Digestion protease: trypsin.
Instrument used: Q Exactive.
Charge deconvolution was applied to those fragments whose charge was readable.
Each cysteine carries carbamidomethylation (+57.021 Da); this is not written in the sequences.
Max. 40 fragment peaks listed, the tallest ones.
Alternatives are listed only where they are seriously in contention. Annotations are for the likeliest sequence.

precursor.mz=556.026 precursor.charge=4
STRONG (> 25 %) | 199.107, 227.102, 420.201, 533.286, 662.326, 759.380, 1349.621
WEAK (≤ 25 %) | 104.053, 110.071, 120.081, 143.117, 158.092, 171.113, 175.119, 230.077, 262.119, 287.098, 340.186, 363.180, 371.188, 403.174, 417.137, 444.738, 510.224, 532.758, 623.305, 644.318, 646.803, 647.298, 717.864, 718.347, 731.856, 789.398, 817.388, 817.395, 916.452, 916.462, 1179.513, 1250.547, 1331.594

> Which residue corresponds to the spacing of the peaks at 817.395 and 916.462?
Subtraction gives 99.067, which matches the residue mass of valine (V) (99.068).

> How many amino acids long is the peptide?
Residue count: 21.

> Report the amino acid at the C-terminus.
It is arginine (R).

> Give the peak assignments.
[(104.053, "imm M"), (110.071, "imm H"), (120.081, "imm F"), (143.117, "a2"), (158.092, "y1-NH3"), (171.113, "b2"), (175.119, "y1"), (199.107, "int PE-CO"), (227.102, "int PE"), (230.077, "int ND"), (262.119, "int FN"), (287.098, "int NDG"), (340.186, "int LPE"), (363.180, "y3"), (371.188, "y7-H2O 2+"), (403.174, "y4-NH3"), (420.201, "y4"), (510.224, "b5"), (533.286, "y5"), (644.318, "y6-H2O"), (646.803, "b12 2+"), (662.326, "y6"), (731.856, "b14 2+"), (759.380, "y7"), (789.398, "a8"), (817.395, "b8"), (916.452, "y17-NH3 2+"), (916.462, "b9"), (1349.621, "b13")]

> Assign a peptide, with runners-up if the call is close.
VADSHLGHVFNDGLPELGGMR - firm

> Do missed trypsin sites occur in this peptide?
None present.

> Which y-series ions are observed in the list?
y1, y3, y4, y5, y6 and y7.

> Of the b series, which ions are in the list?
b2, b5, b8, b9, b12, b13 and b14.

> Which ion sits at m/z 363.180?
Identity of m/z 363.180: y3 - the last 3 residues (GMR), charge 1+.